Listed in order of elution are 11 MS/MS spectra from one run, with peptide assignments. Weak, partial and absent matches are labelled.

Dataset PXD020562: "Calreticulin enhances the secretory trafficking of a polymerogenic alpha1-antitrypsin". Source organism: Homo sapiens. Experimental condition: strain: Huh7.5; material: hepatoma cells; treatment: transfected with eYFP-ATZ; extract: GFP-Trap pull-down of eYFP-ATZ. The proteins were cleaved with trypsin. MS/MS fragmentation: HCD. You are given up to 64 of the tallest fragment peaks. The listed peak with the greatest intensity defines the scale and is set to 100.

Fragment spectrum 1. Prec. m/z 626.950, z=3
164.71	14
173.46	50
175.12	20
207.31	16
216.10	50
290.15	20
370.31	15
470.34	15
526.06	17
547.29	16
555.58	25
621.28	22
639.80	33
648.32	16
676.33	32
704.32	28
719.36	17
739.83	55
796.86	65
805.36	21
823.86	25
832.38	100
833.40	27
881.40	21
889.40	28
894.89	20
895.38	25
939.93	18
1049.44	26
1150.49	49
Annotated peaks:
- 832.38: y14++
- 796.86: y13++
- 739.83: y12++
- 216.10: b2+
- 1150.49: y9+
- 639.80: y10++
- 676.33: y5+
- 704.32: y11++
- 889.40: y15++
- 1049.44: y8+
- 823.86: y14-NH3++
- 621.28: parent-NH3+++
- 805.36: y6+
- 175.12: y1+
- 290.15: y2+
- 939.93: parent++
- 547.29: y4+
Potential peptides:
  TNANAEKTDEEEKEDR | 99%
Formula: C73H119N23O35
Monoisotopic mass: 1877.8239 Da
Share of listed intensity explained: 69%
Residues the ladder does not order: D9-E10, K13-E14

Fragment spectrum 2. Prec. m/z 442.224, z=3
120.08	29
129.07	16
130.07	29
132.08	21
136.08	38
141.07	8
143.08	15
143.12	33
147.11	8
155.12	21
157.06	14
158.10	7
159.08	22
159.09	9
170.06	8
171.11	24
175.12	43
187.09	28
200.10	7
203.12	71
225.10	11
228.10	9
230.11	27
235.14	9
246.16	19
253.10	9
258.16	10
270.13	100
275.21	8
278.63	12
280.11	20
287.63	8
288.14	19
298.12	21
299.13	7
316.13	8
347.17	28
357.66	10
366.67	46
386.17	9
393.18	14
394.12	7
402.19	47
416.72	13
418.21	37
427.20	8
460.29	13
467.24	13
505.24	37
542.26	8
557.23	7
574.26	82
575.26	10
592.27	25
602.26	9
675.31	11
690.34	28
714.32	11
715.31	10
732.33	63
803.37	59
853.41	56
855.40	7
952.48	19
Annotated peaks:
- 732.33: b7-H2O+
- 853.41: y7+
- 136.08: immonium Y
- 418.21: y7-H2O++
- 690.34: y6+
- 952.48: y8+
- 143.08: b2+
- 460.29: y4+
- 147.11: y1+
- 542.26: y9++
- 427.20: y7++
- 275.21: y2+
- 394.12: int YDD
Potential peptides:
  AAVMVYDDANKK | 99%
Formula: C57H93N15O19S
Monoisotopic mass: 1323.6493 Da
Share of listed intensity explained: 21%
Residues the ladder does not order: A9-N10

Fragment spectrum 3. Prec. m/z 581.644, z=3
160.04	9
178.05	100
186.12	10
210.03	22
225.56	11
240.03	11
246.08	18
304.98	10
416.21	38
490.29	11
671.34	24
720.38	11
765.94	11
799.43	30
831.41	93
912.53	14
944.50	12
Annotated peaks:
- 831.41: y7+
- 416.21: y7++
- 799.43: b7+
- 671.34: b6+
- 912.53: b8+
- 944.50: y8+
- 490.29: y4+
- 186.12: int GK
Potential peptides:
  KIDQEGKIPDETLEK | 90%
Formula: C75H127N19O28
Monoisotopic mass: 1741.9098 Da
Share of listed intensity explained: 53%
Residues the ladder does not order: K1-G6, P9-E11, T12-K15

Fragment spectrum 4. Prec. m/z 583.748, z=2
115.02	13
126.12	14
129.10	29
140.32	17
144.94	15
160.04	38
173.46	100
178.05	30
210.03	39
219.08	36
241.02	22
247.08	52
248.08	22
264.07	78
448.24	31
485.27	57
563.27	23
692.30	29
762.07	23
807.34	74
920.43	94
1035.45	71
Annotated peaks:
- 920.43: y8+
- 807.34: y7+
- 1035.45: y9+
- 247.08: b2+
- 219.08: a2+
- 448.24: y4+
- 692.30: y6+
- 129.10: y1-H2O+
- 563.27: y5+
Potential peptides:
  MDLDEDTAEK | 99%
Formula: C46H75N11O22S
Monoisotopic mass: 1165.4809 Da
Share of listed intensity explained: 48%
Residues the ladder does not order: T7-K10

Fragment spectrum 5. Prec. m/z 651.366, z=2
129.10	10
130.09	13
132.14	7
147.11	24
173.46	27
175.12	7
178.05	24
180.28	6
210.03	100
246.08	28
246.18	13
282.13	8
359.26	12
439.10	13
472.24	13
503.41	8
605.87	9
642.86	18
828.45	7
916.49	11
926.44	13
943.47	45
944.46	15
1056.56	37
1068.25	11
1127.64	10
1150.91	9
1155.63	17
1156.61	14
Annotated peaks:
- 943.47: b9+
- 1056.56: b10+
- 147.11: y1+
- 642.86: parent-NH3++
- 1155.63: b11+
- 926.44: b9-NH3+
- 472.24: b9++
- 130.09: y1-NH3+
- 246.18: y2+
- 359.26: y3+
- 1127.64: y11-H2O+
- 129.10: y1-H2O+
- 828.45: b8+
Potential peptides:
  RVGVPSTMDLVK | 90%
Formula: C56H100N16O17S
Monoisotopic mass: 1300.7173 Da
Share of listed intensity explained: 44%
Residues the ladder does not order: R1-M8

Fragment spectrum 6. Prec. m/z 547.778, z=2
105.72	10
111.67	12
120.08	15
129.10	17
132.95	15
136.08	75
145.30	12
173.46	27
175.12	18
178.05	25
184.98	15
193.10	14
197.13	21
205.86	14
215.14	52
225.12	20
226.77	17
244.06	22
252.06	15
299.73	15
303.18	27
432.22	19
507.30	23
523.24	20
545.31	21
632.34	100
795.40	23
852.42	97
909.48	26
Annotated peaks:
- 632.34: y5+
- 852.42: y7+
- 136.08: immonium Y
- 215.14: a2+
- 303.18: y2+
- 795.40: y6+
- 545.31: y4+
- 225.12: b2-H2O+
- 432.22: y3+
- 175.12: y1+
Potential peptides:
  ELGYSLEQR | 99%
Formula: C47H75N13O17
Monoisotopic mass: 1093.5404 Da
Share of listed intensity explained: 57%
Residues the ladder does not order: E1-L2

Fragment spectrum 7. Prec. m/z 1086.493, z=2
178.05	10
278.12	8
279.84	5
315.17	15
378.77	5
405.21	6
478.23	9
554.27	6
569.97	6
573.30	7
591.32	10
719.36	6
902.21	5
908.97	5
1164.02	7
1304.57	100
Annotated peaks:
- 1304.57: b14+
- 278.12: b2+
- 554.27: y4+
Potential peptides:
  NYPSAGFGDPLGAGAGWSYER | 60%

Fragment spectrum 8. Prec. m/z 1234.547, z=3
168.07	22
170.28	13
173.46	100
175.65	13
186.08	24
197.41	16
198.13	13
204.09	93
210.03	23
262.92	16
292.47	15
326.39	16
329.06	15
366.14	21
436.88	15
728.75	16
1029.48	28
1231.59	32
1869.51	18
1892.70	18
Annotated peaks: none
Potential peptides: no confident match

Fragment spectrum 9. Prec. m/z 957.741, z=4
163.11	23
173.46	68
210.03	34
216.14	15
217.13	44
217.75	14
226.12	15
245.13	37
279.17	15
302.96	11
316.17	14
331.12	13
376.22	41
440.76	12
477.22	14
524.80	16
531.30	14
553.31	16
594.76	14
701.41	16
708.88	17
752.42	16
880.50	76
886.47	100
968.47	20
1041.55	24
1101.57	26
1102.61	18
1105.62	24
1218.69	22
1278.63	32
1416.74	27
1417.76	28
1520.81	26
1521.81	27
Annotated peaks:
- 886.47: y8+
- 880.50: b8+
- 217.13: int PF-CO
- 376.22: y3+
- 245.13: int PF
- 1416.74: y13+
- 1521.81: b15+ isotope
- 1520.81: b15+
- 1101.57: y10+
- 1105.62: b11+
- 1218.69: b12+
- 708.88: y13++
- 553.31: b11++
- 524.80: b10++
- 216.14: int SK
- 279.17: y2+
- 226.12: int QP
- 440.76: b8++
Potential peptides:
  LGQRPLSQPAGISTNPFMTGPSSSPFASKPPTTNPFL | 90%
Formula: C172H267N45O52S
Monoisotopic mass: 3826.9352 Da
Share of listed intensity explained: 60%
Residues the ladder does not order: L1-Q8, P9-A10, S13-N15, P16-S24, P25-A27, S28-K29, P30-N34, F36-L37

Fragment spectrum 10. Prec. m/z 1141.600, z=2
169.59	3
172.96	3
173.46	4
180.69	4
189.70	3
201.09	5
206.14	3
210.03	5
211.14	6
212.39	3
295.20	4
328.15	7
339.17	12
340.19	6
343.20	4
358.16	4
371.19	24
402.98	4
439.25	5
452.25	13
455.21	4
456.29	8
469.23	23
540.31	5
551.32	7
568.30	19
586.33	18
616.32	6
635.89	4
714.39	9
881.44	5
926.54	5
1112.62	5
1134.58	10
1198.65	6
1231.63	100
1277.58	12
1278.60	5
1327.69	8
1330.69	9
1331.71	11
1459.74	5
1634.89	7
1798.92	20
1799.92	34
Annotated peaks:
- 1231.63: y10+
- 1799.92: y15+ isotope
- 371.19: b4+
- 469.23: int PLEE
- 1798.92: y15+
- 568.30: int PLEEV
- 1134.58: y9+
- 1330.69: y11+
- 340.19: int PLE
- 616.32: y10++
- 201.09: b2+
- 1459.74: y12+
- 343.20: a4+
- 358.16: int EEV
- 455.21: int EEVP
Potential peptides:
  AELGIPLEEVPPEEINYLTR | 90%
Formula: C103H164N24O34
Monoisotopic mass: 2281.1842 Da
Share of listed intensity explained: 59%
Residues the ladder does not order: A1-E2, L3-G4, P6-E8, P12-R20

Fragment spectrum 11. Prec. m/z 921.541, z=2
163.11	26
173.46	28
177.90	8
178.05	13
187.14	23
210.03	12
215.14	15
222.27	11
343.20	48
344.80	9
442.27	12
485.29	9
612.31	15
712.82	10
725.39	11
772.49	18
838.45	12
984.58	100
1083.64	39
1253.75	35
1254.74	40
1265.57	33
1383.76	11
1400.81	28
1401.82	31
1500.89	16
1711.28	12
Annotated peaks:
- 984.58: y9+
- 343.20: b3+
- 1083.64: y10+
- 1253.75: y12+
- 1401.82: y13+ isotope
- 1400.81: y13+
- 187.14: a2+
- 772.49: y7+
- 215.14: b2+
- 442.27: b4+
Potential peptides:
  TLQVFGIVPDGTLQLLK | 90%
Formula: C86H144N20O24
Monoisotopic mass: 1841.0662 Da
Share of listed intensity explained: 56%
Residues the ladder does not order: T1-L2, G6-I7, P9-D10, G11-K17